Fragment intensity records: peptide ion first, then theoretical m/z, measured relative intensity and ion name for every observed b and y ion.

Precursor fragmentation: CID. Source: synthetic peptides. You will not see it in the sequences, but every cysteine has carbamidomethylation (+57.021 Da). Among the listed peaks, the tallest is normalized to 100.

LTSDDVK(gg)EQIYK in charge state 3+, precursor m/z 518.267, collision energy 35
215.139 7 "b2"
310.176 5 "y2"
417.198 1 "b4"
423.260 3 "y3"
461.753 8 "y6²⁺"
511.287 8 "y7²⁺"
532.225 2 "b5"
551.319 3 "y4"
568.801 4 "y8²⁺"
622.312 1 "b10²⁺"
626.314 2 "y9²⁺"
631.293 3 "b6"
669.830 100 "y10²⁺"
680.361 9 "y5"
703.844 1 "b11²⁺"
720.354 22 "y11²⁺"
922.499 2 "y6"

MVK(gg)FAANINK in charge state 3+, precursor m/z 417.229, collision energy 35
147.113 1 "y1"
231.116 14 "b2"
237.131 1 "b3²⁺"
244.645 3 "y4²⁺"
261.156 5 "y2"
280.164 7 "y5²⁺"
310.665 3 "b4²⁺"
315.682 4 "y6²⁺"
346.183 13 "b5²⁺"
374.240 12 "y3"
381.702 15 "b6²⁺"
389.216 7 "y7²⁺"
438.723 3 "b7²⁺"
473.254 3 "b3"
488.283 26 "y4"
495.265 2 "b8²⁺"
510.285 100 "y8²⁺"
552.287 2 "b9²⁺"
559.320 50 "y5"
620.322 3 "b4"
630.357 6 "y6"
691.360 5 "b5"
762.397 2 "b6"

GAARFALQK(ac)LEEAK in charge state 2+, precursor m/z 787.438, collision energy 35
344.200 1 "b7²⁺"
347.193 12 "y3"
356.204 9 "b4"
408.230 2 "b8²⁺"
444.245 4 "y7²⁺"
476.235 23 "y4"
493.283 25 "b9²⁺"
500.787 3 "y8²⁺"
503.272 8 "b5"
536.306 7 "y9²⁺"
549.825 15 "b10²⁺"
574.310 23 "b6"
589.319 26 "y5"
614.346 19 "b11²⁺"
678.867 18 "b12²⁺"
687.394 48 "b7"
714.386 19 "b13²⁺"
723.409 15 "y12²⁺"
759.425 55 "y6"
815.452 65 "b8"
887.483 16 "y7"
985.558 76 "b9"
1000.567 19 "y8"
1071.604 15 "y9"
1098.642 84 "b10"
1218.673 16 "y10"
1227.684 81 "b11"
1356.727 100 "b12"
1374.774 2 "y11"
1427.764 65 "b13"
1445.811 14 "y12"

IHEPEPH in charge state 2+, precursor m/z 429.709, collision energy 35
156.077 11 "y1"
251.150 100 "b2"
253.130 93 "y2"
352.174 13 "b6²⁺"
373.167 86 "y6²⁺"
380.193 83 "b3"
382.172 2 "y3"
477.246 1 "b4"
479.225 60 "y4"
606.288 86 "b5"
608.267 48 "y5"
703.341 6 "b6"
745.326 1 "y6"

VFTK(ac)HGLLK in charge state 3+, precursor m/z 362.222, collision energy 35
147.113 1 "y1"
247.144 12 "b2"
284.184 1 "y5²⁺"
328.182 1 "b5²⁺"
356.692 28 "b6²⁺"
369.237 2 "y6²⁺"
419.761 100 "y7²⁺"
430.302 4 "y4"
469.777 3 "b8²⁺"
493.295 63 "y8²⁺"
567.361 3 "y5"

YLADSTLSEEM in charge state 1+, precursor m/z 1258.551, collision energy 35
463.219 19 "b4"
550.251 4 "b5"
608.260 5 "y5"
651.298 14 "b6"
709.307 14 "y6"
764.383 54 "b7"
796.339 12 "y7"
851.415 11 "b8"
911.366 6 "y8"
980.457 45 "b9"
982.403 13 "y9"
1109.500 100 "b10"